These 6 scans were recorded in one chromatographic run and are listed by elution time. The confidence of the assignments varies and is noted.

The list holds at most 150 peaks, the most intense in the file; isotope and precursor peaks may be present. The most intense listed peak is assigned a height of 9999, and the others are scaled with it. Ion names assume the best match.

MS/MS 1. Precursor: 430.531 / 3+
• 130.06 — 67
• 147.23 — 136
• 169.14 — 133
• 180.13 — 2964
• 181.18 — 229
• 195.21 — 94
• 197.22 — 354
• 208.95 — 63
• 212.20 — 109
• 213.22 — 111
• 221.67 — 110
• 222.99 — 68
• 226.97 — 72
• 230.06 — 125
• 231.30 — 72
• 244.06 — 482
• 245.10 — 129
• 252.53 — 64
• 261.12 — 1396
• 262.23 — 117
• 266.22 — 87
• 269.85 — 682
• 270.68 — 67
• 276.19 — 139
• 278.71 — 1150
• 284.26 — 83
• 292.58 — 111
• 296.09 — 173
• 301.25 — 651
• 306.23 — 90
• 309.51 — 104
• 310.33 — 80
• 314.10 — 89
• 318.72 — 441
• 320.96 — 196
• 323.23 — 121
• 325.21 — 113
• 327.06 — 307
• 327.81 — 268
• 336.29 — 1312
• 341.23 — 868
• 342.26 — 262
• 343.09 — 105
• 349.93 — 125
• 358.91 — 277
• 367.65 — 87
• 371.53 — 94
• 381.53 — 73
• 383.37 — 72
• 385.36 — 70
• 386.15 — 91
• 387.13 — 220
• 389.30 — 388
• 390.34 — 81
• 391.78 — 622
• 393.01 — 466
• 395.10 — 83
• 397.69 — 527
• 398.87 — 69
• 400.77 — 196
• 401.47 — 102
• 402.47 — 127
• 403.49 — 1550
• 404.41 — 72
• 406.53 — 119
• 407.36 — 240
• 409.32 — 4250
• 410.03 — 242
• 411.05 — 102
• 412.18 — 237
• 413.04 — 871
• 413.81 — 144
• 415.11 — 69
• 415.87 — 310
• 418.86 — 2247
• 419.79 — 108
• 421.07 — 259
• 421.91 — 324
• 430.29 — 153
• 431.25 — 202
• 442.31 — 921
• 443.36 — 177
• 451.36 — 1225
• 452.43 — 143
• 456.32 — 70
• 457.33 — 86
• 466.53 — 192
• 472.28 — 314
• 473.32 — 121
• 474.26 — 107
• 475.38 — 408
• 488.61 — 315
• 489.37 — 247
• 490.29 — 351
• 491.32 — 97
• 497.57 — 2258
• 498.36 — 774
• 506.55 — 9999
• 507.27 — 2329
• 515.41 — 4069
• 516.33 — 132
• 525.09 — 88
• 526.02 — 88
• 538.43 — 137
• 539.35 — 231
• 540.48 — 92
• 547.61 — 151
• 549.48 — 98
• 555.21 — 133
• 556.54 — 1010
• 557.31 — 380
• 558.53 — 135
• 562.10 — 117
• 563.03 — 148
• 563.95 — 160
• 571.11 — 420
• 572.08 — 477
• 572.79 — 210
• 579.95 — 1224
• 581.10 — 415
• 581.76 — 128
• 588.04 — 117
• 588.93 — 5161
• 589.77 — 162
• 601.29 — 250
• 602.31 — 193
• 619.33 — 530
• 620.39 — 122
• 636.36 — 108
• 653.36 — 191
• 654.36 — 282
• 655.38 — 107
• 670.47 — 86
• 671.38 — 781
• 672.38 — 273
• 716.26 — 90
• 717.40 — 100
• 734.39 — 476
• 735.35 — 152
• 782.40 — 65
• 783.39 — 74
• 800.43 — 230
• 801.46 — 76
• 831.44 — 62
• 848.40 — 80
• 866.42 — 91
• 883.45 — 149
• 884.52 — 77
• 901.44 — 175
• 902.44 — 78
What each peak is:
y9-H2O²⁺	506.55
y10²⁺	588.93
y9²⁺	515.41
b2	261.12
y6²⁺	336.29
y8²⁺	451.36
y10-H2O²⁺	579.95
y5²⁺	278.71
y4	442.31
y3	341.23
y6	671.38
b5	619.33
b6	734.39
b8²⁺	475.38
b3	389.30
b4	490.29
b4-H2O	472.28
y6-NH3	654.36
y6 13C	672.38
b5-H2O	601.29
y5-NH3	539.35
y7	800.43
y4 13C	443.36
b6 13C	735.35
b5 13C	620.39
b4-H2O 13C	473.32
y6-NH3 13C	655.38
b4 13C	491.32
y5-NH3 13C	540.48
b3 13C	390.34
y7 13C	801.46
Top hit: LM(ox)QTEDNTGHK (secure)
Elemental formula: C51H84N16O21S
Protein: Small ribosomal subunit protein uS7 (rps7, A0A8T5C136)
Protein's organism: Haloferax volcanii

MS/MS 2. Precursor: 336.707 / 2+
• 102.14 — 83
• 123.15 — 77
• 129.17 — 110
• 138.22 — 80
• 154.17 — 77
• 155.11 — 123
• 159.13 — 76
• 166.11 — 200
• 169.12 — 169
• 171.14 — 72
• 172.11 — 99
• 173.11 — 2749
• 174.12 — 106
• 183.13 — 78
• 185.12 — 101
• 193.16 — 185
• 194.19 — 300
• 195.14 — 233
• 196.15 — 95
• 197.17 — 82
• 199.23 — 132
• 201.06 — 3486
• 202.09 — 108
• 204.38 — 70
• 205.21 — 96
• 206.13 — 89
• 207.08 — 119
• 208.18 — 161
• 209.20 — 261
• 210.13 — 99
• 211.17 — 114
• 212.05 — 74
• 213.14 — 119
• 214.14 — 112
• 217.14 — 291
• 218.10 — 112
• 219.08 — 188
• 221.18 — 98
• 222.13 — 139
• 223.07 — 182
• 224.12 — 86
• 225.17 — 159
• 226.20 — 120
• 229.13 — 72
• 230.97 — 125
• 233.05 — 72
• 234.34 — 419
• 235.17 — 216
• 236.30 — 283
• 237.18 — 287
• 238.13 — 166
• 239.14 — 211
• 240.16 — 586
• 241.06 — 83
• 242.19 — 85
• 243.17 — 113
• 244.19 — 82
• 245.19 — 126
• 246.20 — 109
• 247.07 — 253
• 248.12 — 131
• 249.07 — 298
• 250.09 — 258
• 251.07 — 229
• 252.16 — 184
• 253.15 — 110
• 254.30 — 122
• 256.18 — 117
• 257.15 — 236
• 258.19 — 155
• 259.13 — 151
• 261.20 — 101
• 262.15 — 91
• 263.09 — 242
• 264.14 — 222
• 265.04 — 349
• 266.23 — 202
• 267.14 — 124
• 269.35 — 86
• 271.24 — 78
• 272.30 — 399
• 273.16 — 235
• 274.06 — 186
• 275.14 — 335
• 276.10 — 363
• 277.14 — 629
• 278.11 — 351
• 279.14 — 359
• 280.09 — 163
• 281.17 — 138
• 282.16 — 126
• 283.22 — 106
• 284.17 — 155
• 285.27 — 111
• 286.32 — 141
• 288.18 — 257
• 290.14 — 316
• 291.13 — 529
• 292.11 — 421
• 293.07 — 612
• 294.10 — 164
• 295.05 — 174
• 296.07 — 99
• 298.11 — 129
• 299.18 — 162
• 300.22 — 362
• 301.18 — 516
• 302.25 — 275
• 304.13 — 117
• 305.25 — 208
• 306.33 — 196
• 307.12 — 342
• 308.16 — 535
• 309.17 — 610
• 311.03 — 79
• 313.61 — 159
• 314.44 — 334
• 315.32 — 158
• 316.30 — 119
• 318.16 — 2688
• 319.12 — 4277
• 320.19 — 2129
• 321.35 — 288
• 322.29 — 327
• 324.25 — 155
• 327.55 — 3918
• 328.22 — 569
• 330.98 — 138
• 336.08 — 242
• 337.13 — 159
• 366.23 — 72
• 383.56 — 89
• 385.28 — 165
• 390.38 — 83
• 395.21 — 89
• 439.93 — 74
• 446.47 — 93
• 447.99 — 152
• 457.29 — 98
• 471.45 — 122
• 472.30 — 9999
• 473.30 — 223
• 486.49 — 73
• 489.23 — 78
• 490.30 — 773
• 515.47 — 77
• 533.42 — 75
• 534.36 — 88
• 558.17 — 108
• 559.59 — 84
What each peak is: no assignments
Top hit: no confident match

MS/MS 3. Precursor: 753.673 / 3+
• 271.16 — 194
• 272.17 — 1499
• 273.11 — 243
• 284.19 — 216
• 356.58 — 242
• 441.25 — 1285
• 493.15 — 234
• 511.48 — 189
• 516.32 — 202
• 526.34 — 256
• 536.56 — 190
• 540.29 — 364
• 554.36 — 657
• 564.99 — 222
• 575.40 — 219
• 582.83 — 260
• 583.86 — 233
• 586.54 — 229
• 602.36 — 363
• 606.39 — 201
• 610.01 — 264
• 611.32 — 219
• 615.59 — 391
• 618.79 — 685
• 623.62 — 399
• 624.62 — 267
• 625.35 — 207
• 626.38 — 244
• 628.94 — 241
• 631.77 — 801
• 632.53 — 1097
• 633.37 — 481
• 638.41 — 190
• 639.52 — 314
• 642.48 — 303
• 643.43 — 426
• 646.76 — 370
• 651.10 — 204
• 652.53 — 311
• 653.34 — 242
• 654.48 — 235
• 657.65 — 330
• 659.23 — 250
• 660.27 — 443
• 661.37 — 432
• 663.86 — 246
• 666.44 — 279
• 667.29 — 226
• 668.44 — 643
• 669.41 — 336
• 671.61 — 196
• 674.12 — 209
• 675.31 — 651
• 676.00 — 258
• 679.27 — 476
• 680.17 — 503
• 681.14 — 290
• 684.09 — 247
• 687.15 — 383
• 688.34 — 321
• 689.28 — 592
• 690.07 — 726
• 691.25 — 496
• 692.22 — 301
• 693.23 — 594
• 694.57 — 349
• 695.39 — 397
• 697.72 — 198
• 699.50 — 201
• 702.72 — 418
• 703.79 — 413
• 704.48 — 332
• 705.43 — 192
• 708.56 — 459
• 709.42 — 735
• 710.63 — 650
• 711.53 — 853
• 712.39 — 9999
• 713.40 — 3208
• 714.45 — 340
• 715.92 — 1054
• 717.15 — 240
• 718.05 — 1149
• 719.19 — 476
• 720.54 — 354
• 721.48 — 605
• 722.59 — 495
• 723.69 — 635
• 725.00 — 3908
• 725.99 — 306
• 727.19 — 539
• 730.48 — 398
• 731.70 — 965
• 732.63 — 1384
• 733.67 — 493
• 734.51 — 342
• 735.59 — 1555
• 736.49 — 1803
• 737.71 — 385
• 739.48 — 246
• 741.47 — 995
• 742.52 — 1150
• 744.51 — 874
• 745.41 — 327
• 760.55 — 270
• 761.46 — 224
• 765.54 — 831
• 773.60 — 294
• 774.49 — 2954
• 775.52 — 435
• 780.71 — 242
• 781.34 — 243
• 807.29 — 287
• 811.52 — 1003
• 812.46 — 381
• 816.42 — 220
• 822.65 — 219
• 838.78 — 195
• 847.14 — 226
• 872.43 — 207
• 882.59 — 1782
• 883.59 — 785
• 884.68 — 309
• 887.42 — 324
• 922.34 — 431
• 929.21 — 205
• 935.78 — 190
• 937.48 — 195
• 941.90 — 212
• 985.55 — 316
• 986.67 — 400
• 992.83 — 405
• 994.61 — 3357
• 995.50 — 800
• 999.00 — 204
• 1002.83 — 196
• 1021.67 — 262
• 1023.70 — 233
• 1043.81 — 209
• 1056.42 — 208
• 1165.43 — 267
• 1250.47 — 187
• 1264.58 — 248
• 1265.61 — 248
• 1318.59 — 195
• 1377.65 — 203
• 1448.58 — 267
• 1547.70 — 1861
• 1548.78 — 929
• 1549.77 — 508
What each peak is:
y6	712.39
b13²⁺	725.00
b18²⁺	994.61
y6 13C	713.40
b14²⁺	774.49
b14	1547.70
y8	882.59
y2	272.17
y13-H2O²⁺	718.05
b11²⁺	632.53
b13-H2O²⁺	715.92
y7	811.52
b14 13C	1548.78
b14-H2O²⁺	765.54
y8 13C	883.59
b6	679.27
b8	922.34
y7 13C	812.46
b7	807.29
b10	1165.43
b13	1448.58
b11	1264.58
b11 13C	1265.61
b4	493.15
b16²⁺	872.43
y18²⁺	999.00
b12	1377.65
y4	516.32
Top hit: M(ox)DDDGEQDDKVIAVPVEDPR (secure)
Elemental formula: C92H147N25O39S
Protein: Inorganic pyrophosphatase (ipp, D4GT97)
Protein's organism: Haloferax volcanii

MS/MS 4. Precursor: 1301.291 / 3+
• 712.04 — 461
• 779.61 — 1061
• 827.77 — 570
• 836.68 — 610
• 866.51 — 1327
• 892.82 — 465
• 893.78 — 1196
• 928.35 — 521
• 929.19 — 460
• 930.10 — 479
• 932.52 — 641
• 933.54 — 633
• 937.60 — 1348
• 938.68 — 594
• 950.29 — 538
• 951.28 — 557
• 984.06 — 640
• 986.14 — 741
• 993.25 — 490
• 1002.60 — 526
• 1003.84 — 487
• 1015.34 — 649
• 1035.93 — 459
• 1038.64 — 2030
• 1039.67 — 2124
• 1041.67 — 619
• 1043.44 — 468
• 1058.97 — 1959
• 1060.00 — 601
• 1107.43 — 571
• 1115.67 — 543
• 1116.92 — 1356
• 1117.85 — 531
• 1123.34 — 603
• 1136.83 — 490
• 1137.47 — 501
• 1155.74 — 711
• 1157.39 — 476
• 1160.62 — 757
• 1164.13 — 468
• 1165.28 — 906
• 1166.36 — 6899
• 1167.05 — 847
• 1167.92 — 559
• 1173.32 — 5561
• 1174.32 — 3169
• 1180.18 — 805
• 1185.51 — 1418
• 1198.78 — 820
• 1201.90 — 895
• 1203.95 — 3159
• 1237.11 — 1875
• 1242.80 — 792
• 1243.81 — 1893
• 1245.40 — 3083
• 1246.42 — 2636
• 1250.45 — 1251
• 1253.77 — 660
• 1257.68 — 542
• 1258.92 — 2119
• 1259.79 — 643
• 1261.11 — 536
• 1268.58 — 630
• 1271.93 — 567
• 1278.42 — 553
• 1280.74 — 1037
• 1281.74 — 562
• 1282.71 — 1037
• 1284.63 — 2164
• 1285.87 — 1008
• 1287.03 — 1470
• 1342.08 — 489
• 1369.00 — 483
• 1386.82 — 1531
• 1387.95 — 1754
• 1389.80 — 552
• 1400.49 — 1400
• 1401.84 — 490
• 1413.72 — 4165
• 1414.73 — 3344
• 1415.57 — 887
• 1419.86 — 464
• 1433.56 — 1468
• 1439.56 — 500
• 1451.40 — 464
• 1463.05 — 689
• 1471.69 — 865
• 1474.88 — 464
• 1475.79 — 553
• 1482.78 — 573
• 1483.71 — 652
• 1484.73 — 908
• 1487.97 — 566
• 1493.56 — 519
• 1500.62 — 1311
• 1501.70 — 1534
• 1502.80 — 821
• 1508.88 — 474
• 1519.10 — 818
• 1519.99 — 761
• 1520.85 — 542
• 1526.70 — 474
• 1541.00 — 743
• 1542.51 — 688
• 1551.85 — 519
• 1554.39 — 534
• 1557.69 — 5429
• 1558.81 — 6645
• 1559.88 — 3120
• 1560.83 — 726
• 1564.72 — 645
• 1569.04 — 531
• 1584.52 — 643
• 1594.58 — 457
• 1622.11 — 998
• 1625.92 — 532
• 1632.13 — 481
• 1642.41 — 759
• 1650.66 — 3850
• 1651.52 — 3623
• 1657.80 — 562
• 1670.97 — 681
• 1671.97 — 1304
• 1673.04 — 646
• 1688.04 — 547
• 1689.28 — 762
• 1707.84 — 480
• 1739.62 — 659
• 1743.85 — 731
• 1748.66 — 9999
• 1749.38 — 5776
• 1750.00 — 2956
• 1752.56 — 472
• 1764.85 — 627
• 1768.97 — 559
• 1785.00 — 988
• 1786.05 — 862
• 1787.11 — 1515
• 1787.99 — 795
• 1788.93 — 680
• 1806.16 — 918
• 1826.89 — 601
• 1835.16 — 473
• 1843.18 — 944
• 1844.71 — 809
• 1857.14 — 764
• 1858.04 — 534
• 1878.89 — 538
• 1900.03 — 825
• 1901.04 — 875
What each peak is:
b20²⁺	1173.32
y16	1557.69
b12	1413.72
y31²⁺	1650.66
b12 13C	1414.73
y24²⁺	1245.40
b11	1284.63
b22²⁺	1258.92
y10	1038.64
y21²⁺	1058.97
y15 13C	1501.70
y14	1386.82
y11	1185.51
b19²⁺	1116.92
y9	937.60
y8	866.51
y15	1500.62
y7 or y16²⁺	779.61
y13-NH3	1282.71
y18	1785.00
b34²⁺	1843.18
b21²⁺	1201.90
b16 13C	1901.04
y28²⁺	1471.69
y18 13C	1786.05
b16	1900.03
b28²⁺	1519.10
y12	1242.80
y17	1670.97
y9 13C	938.68
b14	1657.80
Top hit: LYVNINEDEHGEPFELFANIGNSGGFTASFTEALAK (secure)
Elemental formula: C176H257N43O58

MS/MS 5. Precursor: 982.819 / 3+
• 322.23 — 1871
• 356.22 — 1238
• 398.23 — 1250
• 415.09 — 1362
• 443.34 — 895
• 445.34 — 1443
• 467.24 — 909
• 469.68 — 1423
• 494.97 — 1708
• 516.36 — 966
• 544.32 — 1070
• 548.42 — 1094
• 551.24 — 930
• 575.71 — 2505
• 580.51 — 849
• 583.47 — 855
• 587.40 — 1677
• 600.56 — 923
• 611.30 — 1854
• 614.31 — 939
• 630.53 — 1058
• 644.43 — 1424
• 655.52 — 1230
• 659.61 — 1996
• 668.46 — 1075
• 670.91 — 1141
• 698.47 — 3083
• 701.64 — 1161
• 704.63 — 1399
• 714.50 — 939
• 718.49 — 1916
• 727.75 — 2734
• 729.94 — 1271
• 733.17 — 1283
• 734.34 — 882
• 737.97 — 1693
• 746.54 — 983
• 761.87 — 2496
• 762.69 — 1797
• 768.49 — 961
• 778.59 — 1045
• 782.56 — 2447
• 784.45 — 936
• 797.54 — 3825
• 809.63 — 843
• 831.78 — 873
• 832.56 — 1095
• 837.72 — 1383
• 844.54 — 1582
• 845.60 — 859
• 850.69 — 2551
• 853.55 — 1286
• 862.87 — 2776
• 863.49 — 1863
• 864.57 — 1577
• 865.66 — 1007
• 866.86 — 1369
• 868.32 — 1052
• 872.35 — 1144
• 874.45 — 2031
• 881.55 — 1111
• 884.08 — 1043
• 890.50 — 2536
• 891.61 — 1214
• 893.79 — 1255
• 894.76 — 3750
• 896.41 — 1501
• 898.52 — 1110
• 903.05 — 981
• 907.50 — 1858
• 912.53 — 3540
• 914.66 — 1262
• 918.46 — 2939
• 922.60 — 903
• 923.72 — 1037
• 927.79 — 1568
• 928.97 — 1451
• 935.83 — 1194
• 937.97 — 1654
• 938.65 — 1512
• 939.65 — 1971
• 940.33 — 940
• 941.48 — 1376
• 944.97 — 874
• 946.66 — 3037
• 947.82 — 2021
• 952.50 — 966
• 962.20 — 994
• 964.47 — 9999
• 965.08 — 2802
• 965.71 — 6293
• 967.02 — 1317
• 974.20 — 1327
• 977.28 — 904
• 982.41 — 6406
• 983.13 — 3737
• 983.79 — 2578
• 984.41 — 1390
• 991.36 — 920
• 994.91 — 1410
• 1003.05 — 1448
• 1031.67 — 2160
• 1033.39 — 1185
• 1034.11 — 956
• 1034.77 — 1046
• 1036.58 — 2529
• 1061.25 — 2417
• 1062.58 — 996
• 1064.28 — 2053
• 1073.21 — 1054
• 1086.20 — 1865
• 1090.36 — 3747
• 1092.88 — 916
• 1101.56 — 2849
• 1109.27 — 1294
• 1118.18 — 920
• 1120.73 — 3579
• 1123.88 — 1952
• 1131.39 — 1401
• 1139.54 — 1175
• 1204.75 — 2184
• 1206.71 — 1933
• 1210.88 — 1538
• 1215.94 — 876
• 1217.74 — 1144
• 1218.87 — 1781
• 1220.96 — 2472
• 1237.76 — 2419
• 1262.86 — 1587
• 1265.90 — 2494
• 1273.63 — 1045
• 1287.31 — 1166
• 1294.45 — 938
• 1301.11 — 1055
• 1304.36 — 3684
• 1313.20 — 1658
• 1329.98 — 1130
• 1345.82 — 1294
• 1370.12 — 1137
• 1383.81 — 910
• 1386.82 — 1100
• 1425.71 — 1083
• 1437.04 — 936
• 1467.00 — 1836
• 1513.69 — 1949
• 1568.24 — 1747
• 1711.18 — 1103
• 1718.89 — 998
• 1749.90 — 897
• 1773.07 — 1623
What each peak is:
b20²⁺	1090.36
b17²⁺	912.53
b16²⁺	862.87
y2	322.23
b24²⁺	1313.20
b23²⁺	1262.86
y7	881.55
b25²⁺	1386.82
y16²⁺	884.08
y6	768.49
Top hit: DPQFGPLM(ox)MFGLGGIFVEILEDTTFR (uncertain) or DPQFGPLMM(ox)FGLGGIFVEILEDTTFR (uncertain)
The peaks do not settle the modification site.

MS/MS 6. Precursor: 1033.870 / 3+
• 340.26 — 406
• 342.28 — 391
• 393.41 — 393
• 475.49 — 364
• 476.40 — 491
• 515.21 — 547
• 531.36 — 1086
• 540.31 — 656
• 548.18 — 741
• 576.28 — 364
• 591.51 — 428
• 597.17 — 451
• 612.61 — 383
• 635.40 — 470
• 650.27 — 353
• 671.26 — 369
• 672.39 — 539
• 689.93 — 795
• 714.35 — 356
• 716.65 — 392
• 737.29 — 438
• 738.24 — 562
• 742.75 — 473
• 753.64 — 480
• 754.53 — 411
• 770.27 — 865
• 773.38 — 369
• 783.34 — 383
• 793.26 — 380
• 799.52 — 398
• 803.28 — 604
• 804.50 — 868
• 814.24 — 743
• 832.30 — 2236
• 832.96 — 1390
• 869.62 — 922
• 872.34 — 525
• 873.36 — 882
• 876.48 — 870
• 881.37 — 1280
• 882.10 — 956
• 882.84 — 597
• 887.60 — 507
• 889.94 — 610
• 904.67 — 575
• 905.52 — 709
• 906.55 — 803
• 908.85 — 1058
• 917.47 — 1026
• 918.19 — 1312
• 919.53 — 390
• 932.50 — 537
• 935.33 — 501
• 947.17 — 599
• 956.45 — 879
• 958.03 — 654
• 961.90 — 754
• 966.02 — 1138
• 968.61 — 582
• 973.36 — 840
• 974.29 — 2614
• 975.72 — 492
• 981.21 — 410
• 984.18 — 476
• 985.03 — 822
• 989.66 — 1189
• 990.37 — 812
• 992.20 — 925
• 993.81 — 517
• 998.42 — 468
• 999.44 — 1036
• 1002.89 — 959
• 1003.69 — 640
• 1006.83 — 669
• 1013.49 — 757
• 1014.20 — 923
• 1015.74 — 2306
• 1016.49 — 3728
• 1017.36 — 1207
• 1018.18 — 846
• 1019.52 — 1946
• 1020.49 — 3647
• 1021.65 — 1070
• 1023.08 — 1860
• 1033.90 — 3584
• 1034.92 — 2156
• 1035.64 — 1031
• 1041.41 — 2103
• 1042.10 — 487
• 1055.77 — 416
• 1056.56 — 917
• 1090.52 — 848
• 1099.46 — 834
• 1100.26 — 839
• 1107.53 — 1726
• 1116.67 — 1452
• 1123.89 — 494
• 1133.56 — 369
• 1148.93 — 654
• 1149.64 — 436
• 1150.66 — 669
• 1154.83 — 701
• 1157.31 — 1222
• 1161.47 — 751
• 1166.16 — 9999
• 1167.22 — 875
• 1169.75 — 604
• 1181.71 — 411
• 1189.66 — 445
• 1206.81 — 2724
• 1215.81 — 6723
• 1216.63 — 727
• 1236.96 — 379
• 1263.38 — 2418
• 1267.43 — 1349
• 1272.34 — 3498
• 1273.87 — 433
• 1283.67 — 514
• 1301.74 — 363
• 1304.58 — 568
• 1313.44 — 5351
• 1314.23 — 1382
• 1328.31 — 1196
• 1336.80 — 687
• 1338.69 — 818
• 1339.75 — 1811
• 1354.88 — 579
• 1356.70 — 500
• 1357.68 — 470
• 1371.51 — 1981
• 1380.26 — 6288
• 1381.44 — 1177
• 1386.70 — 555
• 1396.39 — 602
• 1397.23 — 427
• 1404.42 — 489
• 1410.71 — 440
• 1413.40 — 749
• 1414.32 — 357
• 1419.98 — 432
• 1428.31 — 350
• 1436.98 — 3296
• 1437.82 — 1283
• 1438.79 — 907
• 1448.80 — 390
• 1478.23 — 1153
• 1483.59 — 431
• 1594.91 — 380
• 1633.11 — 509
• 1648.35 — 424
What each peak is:
b24²⁺	1263.38
y15²⁺ or b16-H2O²⁺	832.30
b20²⁺	1041.41
y9	1019.52
y19²⁺	1023.08
y16²⁺	881.37
y19-H2O²⁺	1014.20
b8	869.62
b18²⁺ or a9	956.45
b7	770.27
y18²⁺	973.36
b13	1338.69
b5-H2O	540.31
y7	803.28
y12	1304.58
y4	476.40
y11	1189.66
b3	342.28
Top hit: DLLSELVVDAVLAVKDDDGIDTNNVSIEK (probable)
Elemental formula: C133H223N33O51
Protein: Thermosome subunit 1 (cct1, O30561)
Protein's organism: Haloferax volcanii

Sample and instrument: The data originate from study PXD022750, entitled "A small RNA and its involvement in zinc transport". The biological source of the sample is Haloferax volcanii. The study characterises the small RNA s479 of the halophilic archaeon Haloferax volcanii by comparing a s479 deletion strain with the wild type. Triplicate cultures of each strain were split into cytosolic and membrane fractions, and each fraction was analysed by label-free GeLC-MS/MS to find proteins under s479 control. The sample: strain: H66; genotype: wild type; material: cells; extract: cytosolic fraction; medium: Hv-Ca medium with uracil; time: exponential phase (OD650 0.6-0.74). Proteolytic enzyme: trypsin. MS instrument: LTQ Orbitrap Velos | fragmentation: CID. Low-resolution MS/MS; allow 0.5 m/z on fragment masses.